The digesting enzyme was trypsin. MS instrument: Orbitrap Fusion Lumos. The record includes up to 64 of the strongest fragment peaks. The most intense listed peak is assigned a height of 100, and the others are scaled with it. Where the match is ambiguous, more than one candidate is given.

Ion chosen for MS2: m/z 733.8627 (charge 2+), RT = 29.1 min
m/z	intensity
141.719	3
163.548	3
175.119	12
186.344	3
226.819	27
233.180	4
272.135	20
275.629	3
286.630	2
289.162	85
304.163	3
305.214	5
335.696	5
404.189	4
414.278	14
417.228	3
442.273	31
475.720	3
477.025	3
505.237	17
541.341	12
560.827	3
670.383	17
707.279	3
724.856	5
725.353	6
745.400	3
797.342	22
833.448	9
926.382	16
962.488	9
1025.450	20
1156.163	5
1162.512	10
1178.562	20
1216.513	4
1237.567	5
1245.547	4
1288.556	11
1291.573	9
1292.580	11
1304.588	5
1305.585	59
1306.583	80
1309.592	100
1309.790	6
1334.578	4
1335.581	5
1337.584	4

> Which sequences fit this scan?
[+304.2071]-HVEYETDNR
P(correct): 99%
Competing matches: none close

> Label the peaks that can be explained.
y1 175.12; y2-NH3 272.14; y2 289.16; cleaved tag 305.21; y3 404.19; a1 414.28; b4++ 417.23; b1 442.27; y4 505.24; b2 541.34; b3 670.38; p-H2O++ 724.86; p-NH3++ 725.35; y6 797.34; b4 833.45; y7 926.38; b5 962.49; y8 1025.45; b7 1178.56

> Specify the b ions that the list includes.
b1, b2, b3, b4, b5 and b7.